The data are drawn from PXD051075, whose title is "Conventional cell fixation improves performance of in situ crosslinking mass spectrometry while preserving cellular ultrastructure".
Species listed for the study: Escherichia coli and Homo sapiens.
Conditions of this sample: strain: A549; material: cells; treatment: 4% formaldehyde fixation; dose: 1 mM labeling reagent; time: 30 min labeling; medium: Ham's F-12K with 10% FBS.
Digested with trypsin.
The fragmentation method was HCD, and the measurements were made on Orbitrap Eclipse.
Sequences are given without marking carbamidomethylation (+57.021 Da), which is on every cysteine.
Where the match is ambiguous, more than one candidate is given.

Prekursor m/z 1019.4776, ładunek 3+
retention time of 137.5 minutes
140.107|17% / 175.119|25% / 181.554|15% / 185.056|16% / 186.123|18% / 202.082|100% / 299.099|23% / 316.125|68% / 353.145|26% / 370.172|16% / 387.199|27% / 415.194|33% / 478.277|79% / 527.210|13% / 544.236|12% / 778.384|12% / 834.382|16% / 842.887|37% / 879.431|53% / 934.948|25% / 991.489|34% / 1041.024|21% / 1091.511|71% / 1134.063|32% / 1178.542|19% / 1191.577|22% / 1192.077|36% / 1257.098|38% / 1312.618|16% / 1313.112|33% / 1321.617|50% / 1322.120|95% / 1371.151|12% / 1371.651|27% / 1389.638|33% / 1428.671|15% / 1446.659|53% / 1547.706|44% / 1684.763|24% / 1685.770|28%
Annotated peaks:
| m/z | ion |
|---|---|
| 175.119 | y1 |
| 478.277 | y4 |
| 778.384 | y7 |
| 879.431 | y8 |
| 1091.511 | y10 |
| 1178.542 | y11 |
| 1389.638 | y13 |
| 1446.659 | y14 |
| 1547.706 | y15 |
| 1684.763 | y16 |
| 842.887 | y16++ |
| 934.948 | y17++ |
| 991.489 | y18++ |
| 1041.024 | y19++ |
| 1134.063 | y20++ |
| 1191.577 | y21++ |
| 1257.098 | y22++ |
| 1321.617 | y23++ |
| 1371.151 | y24++ |
| 202.082 | b2 |
| 316.125 | b3 |
| 415.194 | b4 |
| 544.236 | b5 |
| 1312.618 | y23-H2O++ |
| 1313.112 | y23-NH3++ |
| 185.056 | b2-NH3 |
| 299.099 | b3-NH3 |
| 527.210 | b5-NH3 |
| 387.199 | a4 |
| 370.172 | internal TGPN |
| 1192.077 | y21++ M+1 |
| 1322.120 | y23++ M+1 |
| 1371.651 | y24++ M+1 |
| 1685.770 | y16 M+1 |
Hits:
1. SNNVEMDWVLK(prop)HTGPNSPDTANDGFVR, probability 90%
Elemental formula: C131H198N38O45S | Monoisotopic mass: 3055.4094 Da | Mass error: +0.5 ppm | Species: Homo sapiens | Neutral mass: 3055.411 Da | Order taken from the database: S1-N2, P15-N16, P18-D19, A21-D23, G24-V26